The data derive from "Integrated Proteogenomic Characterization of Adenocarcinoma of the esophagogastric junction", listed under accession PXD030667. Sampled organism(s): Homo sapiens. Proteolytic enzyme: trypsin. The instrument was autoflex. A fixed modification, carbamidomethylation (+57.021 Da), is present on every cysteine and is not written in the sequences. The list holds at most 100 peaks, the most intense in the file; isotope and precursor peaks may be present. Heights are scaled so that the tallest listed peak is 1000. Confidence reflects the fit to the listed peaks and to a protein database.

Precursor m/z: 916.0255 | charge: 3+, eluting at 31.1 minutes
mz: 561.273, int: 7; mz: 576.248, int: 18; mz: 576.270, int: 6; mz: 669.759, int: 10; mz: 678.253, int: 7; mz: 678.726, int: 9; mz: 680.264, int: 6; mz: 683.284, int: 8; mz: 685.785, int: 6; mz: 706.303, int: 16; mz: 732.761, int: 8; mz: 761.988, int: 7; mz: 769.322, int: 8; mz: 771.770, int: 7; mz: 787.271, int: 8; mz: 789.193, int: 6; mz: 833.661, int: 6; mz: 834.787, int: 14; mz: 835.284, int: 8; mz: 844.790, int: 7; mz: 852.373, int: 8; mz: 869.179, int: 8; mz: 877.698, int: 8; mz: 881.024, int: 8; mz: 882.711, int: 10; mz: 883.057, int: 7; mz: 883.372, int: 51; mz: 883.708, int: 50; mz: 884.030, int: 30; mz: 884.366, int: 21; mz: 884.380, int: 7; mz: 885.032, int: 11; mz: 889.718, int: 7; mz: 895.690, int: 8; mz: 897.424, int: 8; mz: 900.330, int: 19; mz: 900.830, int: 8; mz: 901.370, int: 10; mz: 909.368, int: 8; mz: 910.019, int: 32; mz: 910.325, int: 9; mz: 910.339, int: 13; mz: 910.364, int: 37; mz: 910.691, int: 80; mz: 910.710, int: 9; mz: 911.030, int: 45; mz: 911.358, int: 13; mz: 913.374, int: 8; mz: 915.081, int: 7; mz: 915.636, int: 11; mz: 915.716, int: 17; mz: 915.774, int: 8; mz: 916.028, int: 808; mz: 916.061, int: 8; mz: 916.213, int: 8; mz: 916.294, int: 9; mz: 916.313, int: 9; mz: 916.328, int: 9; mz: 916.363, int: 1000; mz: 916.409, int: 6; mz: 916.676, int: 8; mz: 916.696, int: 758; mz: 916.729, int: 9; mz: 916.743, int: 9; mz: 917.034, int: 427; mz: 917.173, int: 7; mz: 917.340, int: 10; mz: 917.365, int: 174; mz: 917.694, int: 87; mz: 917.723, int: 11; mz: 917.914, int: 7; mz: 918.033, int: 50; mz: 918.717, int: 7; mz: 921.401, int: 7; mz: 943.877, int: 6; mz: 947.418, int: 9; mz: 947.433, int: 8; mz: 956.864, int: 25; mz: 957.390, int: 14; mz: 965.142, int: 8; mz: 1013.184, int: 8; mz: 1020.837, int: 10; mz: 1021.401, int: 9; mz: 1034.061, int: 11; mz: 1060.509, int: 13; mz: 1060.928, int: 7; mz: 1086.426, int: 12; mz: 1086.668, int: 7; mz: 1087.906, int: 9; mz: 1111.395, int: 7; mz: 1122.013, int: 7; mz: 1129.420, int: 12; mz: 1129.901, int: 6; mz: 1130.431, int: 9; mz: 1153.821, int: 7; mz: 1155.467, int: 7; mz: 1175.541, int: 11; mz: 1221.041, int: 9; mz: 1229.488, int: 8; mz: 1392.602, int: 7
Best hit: EREREDESEDES(ph)DILEESPCGR (0.50); alternatively EREREDES(ph)EDESDILEESPCGR (0.40)
The site of the modification is ambiguous.
From protein: Nuclear receptor-binding protein 2 (NRBP2, Q9NSY0)
Species: Homo sapiens
Fragment matches for the first candidate: 576.248: y5, 834.787: b13-H2O^2, 835.284: b13-H2O^2 13C, 883.372: parent-H3PO4^3, 883.708: parent-H3PO4^3 13C, 900.330: b14^2, 900.830: b14^2 13C, 910.019: parent-H2O^3, 910.364: parent-NH3^3, 910.691: parent-NH3^3 13C, 911.030: parent-NH3^3 13C2, 911.358: parent-NH3^3 13C3, 916.028: parent^3, 947.418: y8, 956.864: b15^2, 1021.401: b16^2, 1060.509: y9, 1129.420: b18^2, 1175.541: y10